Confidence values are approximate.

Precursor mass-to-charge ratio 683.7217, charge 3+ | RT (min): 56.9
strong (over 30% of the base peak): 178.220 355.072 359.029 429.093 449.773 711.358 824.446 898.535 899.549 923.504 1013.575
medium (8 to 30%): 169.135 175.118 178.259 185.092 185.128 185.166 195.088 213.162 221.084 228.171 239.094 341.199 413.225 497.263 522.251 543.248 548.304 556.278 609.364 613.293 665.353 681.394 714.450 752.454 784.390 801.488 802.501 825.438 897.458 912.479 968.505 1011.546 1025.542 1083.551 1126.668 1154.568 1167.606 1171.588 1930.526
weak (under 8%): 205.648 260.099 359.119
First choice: MPSGVAPALVLDPSGAALLAAK
Probability correct: 90%
Modified residues: none
Precursor mass error: +4.5 ppm
Intensity explained: 35%
Bonds covered: 7 of 21
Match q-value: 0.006
From protein: Uncharacterized protein (I4F81_010944, A0ACC3CE50)
Residues: 177-198
Stretches of unproven order: M1-A8, G15-K22
Peak annotations:
* 714.450 = y8
* 801.488 = y9
* 898.535 = y10
* 449.773 = y10^2
* 1013.575 = y11
* 1126.668 = y12
* 711.358 = b8
* 824.446 = b9
* 923.504 = b10
* 609.364 = int(PALVLD)

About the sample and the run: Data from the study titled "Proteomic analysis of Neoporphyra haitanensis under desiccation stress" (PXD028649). This one is from Pyropia haitanensis. The study asks how the intertidal red alga Neoporphyra haitanensis responds at the protein level to desiccation and rehydration cycling. Thalli were air-dried to set relative water contents and then rehydrated. These runs compare fully hydrated thalli with thalli dried to 5% relative water content, using label-free proteomics. Experimental condition: material: thalli; treatment: hydrated (control). The enzyme used for digestion was trypsin. The mass spectrometer used was Orbitrap Fusion Lumos, with HCD as the fragmentation method.